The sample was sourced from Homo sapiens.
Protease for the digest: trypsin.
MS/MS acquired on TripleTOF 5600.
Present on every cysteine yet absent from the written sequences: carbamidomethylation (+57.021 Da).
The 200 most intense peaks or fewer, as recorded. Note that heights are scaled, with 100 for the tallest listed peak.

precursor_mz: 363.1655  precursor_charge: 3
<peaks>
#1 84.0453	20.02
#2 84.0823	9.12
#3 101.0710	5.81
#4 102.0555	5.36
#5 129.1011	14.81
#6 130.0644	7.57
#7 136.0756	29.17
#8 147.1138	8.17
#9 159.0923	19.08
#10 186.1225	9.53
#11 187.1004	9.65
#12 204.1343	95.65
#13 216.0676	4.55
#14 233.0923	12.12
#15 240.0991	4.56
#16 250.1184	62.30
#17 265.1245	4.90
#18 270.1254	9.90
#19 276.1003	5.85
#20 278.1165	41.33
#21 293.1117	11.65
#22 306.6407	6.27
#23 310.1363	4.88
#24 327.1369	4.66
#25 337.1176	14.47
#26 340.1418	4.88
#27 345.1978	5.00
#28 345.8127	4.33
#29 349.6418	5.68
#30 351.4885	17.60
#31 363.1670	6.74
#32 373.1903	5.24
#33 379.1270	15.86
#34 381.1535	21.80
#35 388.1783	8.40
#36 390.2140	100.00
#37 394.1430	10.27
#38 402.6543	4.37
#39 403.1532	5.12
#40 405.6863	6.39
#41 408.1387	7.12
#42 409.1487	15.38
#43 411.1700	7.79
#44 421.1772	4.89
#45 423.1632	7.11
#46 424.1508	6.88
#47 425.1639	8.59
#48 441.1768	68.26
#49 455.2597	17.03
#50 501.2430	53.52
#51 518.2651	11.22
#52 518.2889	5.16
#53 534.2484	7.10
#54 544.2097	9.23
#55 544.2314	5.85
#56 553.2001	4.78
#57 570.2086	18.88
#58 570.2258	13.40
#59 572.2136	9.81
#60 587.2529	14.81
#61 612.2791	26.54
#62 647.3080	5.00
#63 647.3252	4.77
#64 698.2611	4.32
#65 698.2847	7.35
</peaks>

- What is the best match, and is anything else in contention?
  NYYEQWGK - confident

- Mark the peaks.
  390.2140 [y3], 204.1343 [y2], 441.1768 [b3], 250.1184 [a2], 501.2430 [y4-NH3], 278.1165 [b2], 136.0756 [Imm-Y], 84.0453 [Imm-E-H2O], 159.0923 [Imm-W], 129.1011 [y1-H2O], 570.2258 [b4], 293.1117 [internal YE], 518.2651 [y4], 187.1004 [y3-NH3++], 186.1225 [y2-H2O], 84.0823 [Imm-K-NH3], 147.1138 [y1], 698.2847 [b5], 423.1632 [b3-H2O], 424.1508 [b3-NH3], 363.1670 [prec+++], 405.6863 [y6++], 101.0710 [Imm-Q], 102.0555 [Imm-E], 373.1903 [y3-NH3], 647.3080 [y5], 553.2001 [b4-NH3], 327.1369 [internal YY]

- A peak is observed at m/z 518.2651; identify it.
  The peak at m/z 518.2651 is y4: the last 4 residues (QWGK), charge 1+.

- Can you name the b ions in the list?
  b2, b3, b4 and b5.

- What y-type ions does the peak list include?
  y1, y2, y3, y4, y5 and y6.

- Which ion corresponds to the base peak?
  Peak at m/z 390.2140, assigned y3: the last 3 residues (WGK), charge 1+.